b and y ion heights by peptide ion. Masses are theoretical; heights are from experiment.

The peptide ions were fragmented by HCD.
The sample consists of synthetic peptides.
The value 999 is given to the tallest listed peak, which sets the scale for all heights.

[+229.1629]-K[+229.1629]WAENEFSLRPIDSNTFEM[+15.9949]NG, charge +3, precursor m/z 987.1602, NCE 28
<190.082, 250> <y2>;
<337.118, 624> <y3>;
<466.160, 250> <y4>;
<487.297, 125> <b4^2>;
<608.840, 250> <b6^2>;
<682.374, 500> <b7^2>;
<725.890, 125> <b8^2>;
<782.432, 125> <b9^2>;
<860.483, 749> <b10^2>;
<965.551, 500> <b12^2>;
<1023.065, 749> <b13^2>;
<1066.581, 125> <b14^2>;
<1123.602, 375> <b15^2>;
<1174.126, 624> <b16^2>;
<1247.660, 624> <b17^2>;
<1312.182, 999> <b18^2>;
<1385.699, 125> <b19^2>

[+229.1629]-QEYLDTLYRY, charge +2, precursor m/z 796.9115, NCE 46
<182.081, 20> <y1>;
<338.182, 210> <y2>;
<358.229, 549> <b1>;
<487.271, 999> <b2>;
<501.246, 70> <y3>;
<614.330, 70> <y4>;
<650.335, 809> <b3>;
<715.377, 460> <y5>;
<763.419, 240> <b4>;
<830.404, 50> <y6>;
<878.446, 959> <b5>;
<943.488, 110> <y7>;
<979.493, 150> <b6>;
<1106.552, 30> <y8>;
<1235.594, 10> <y9>

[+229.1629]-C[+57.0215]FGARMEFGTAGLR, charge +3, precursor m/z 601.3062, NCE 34
<175.119, 969> <y1>;
<288.203, 50> <y2>;
<345.224, 80> <y3>;
<361.203, 50> <y7^2>;
<390.201, 200> <b1>;
<411.218, 350> <b5^2>;
<416.262, 80> <y4>;
<517.309, 80> <y5>;
<537.269, 70> <b2>;
<541.260, 390> <b7^2>;
<569.295, 60> <y10^2>;
<574.331, 529> <y6>;
<594.291, 210> <b3>;
<614.794, 80> <b8^2>;
<633.325, 230> <y12^2>;
<643.305, 130> <b9^2>;
<665.328, 140> <b4>;
<693.828, 300> <b10^2>;
<706.859, 180> <y13^2>;
<721.399, 589> <y7>;
<729.347, 240> <b11^2>;
<757.858, 999> <b12^2>;
<814.400, 400> <b13^2>;
<850.442, 170> <y8>;
<981.482, 190> <y9>

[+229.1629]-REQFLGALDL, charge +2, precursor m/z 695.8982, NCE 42
<132.102, 150> <y1>;
<247.129, 260> <y2>;
<360.213, 10> <y3>;
<386.271, 110> <b1>;
<452.266, 240> <b5^2>;
<480.777, 999> <b6^2>;
<515.314, 110> <b2>;
<516.295, 450> <b7^2>;
<572.837, 70> <b8^2>;
<601.356, 20> <y6>;
<630.351, 210> <b9^2>;
<643.372, 90> <b3>;
<748.424, 10> <y7>;
<790.441, 100> <b4>;
<903.525, 50> <b5>;
<960.546, 250> <b6>;
<1031.583, 170> <b7>;
<1144.668, 10> <b8>;
<1259.695, 30> <b9>

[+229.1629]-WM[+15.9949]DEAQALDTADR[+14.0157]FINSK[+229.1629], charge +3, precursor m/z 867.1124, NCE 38
<376.276, 170> <y1>;
<416.250, 250> <b1>;
<463.308, 150> <y2>;
<504.314, 709> <y6^2>;
<577.351, 230> <y3>;
<597.346, 70> <y8^2>;
<647.869, 999> <y9^2>;
<678.312, 90> <b3>;
<690.435, 160> <y4>;
<705.383, 40> <y10^2>;
<761.925, 30> <y11^2>;
<797.444, 60> <y12^2>;
<807.354, 50> <b4>;
<837.503, 220> <y5>;
<878.392, 50> <b5>;
<896.991, 170> <y14^2>;
<961.513, 300> <y15^2>;
<1006.450, 40> <b6>;
<1007.620, 40> <y6>;
<1019.026, 120> <y16^2>;
<1077.487, 60> <b7>;
<1092.544, 40> <y17^2>;
<1305.598, 50> <b9>

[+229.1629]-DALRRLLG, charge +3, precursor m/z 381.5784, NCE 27
<189.123, 50> <y2>;
<307.708, 10> <y5^2>;
<343.213, 20> <b4^2>;
<345.197, 410> <b1>;
<364.250, 10> <y6^2>;
<399.769, 999> <y7^2>;
<416.234, 140> <b2>;
<421.264, 40> <b5^2>;
<458.309, 40> <y4>;
<529.318, 20> <b3>

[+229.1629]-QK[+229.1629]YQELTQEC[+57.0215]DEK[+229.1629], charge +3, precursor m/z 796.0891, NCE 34
<358.229, 280> <b1>;
<376.276, 579> <y1>;
<439.779, 200> <b3^2>;
<503.808, 529> <b4^2>;
<505.318, 659> <y2>;
<568.329, 999> <b5^2>;
<620.345, 200> <y3>;
<624.871, 260> <b6^2>;
<675.395, 200> <b7^2>;
<715.487, 150> <b2>;
<739.424, 120> <b8^2>;
<780.376, 340> <y4>;
<878.550, 140> <b3>;
<909.419, 220> <y5>;
<941.474, 60> <b11^2>;
<1006.609, 150> <b4>;
<1037.477, 170> <y6>;
<1135.651, 200> <b5>;
<1138.525, 180> <y7>;
<1248.735, 70> <b6>;
<1251.609, 80> <y8>

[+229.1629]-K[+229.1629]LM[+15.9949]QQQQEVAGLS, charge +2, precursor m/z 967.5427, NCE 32
<219.134, 20> <y2>;
<347.193, 20> <y4>;
<587.428, 100> <b1>;
<616.365, 150> <b6^2>;
<680.395, 280> <b7^2>;
<700.512, 60> <b2>;
<744.916, 999> <b8^2>;
<794.450, 529> <b9^2>;
<829.969, 310> <b10^2>;
<847.548, 20> <b3>;
<858.479, 330> <b11^2>;
<915.021, 70> <b12^2>;
<975.606, 30> <b4>;
<1103.665, 40> <b5>;
<1231.723, 30> <b6>;
<1359.782, 10> <b7>;
<1488.824, 20> <b8>

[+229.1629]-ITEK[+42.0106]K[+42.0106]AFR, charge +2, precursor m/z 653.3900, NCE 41
<175.119, 999> <y1>;
<322.187, 170> <y2>;
<343.254, 569> <b1>;
<393.224, 190> <y3>;
<444.302, 230> <b2>;
<457.281, 50> <b5^2>;
<563.330, 160> <y4>;
<573.345, 380> <b3>;
<733.436, 470> <y5>;
<743.450, 460> <b4>;
<862.478, 110> <y6>;
<913.556, 270> <b5>;
<963.526, 500> <y7>;
<984.593, 160> <b6>